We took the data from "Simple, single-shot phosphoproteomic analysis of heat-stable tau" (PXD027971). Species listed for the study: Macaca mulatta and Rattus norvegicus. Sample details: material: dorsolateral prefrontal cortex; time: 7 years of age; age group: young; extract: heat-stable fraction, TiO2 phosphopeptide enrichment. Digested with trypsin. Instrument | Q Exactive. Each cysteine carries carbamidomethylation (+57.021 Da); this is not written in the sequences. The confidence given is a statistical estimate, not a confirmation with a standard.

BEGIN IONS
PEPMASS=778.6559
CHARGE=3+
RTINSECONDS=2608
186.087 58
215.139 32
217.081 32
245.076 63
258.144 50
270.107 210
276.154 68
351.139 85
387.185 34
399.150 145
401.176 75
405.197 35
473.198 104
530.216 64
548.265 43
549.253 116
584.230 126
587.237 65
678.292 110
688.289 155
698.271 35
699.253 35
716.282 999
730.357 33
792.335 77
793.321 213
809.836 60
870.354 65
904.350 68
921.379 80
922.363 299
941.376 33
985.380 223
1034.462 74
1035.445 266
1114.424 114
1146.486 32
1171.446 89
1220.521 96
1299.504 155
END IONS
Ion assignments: y2 at 276.15 | y3 at 405.20 | y5 at 549.25 | y6 at 678.29 | y7 at 793.32 | y8 at 922.36 | y9 at 1035.45 | y11 at 1220.52 | y15²⁺ at 809.84 | b3 at 401.18 | b4 at 530.22 | b5 at 587.24 | b6 at 716.28 | b8 at 870.35 | b9 at 985.38 | b10 at 1114.42 | b11 at 1171.45 | b12 at 1299.50 | y2-H2O at 258.14 | y3-H2O at 387.19 | y8-H2O at 904.35 | y10-NH3 at 1146.49 | b6-H2O at 698.27 | b6-NH3 at 699.25 | a6 at 688.29 | GQ internal at 186.09 | SQ[Deamidated] internal at 217.08 | ED internal at 245.08 | PGD internal at 270.11 | EPGD internal at 399.15 | PGDEGQ internal at 584.23
Peptide: REDEGEPGDEGQLEDEGSQ[Deamidated]EK
P(correct): 98%
Error: +1.9 ppm
Precursor neutral mass: 2332.946 Da
Order not shown by the fragments: R1-D3, P7-G8, G17-S18, E20-K21